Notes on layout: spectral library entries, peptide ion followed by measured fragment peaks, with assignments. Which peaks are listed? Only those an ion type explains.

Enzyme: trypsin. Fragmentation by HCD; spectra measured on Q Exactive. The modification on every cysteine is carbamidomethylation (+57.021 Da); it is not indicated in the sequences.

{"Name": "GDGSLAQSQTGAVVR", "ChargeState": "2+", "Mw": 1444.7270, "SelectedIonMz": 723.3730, "ms2": {"185.128": [4, "internal-LA"],"200.103": [5, "internal-AQ"],"201.123": [4, "internal-SL"],"216.097": [5, "internal-QS"],"230.076": [5, "b3"],"240.134": [8, "internal-GSL-H2O"],"258.145": [5, "internal-GSL"],"274.187": [7, "y2"],"299.099": [17, "b4-H2O"],"317.109": [12, "b4"],"329.182": [6, "internal-GSLA"],"373.256": [7, "y3"],"412.183": [8, "b5-H2O"],"464.255": [5, "y9-H2O++"],"483.224": [5, "b6-H2O"],"501.315": [16, "y5"],"602.363": [30, "y6"],"730.422": [22, "y7"],"817.453": [77, "y8"],"927.501": [11, "y9-H2O"],"928.482": [21, "y9-NH3"],"945.511": [72, "y9"],"999.525": [12, "y10-NH3"],"1016.547": [100, "y10"],"1129.632": [15, "y11"]}}
Estimated probability: 99%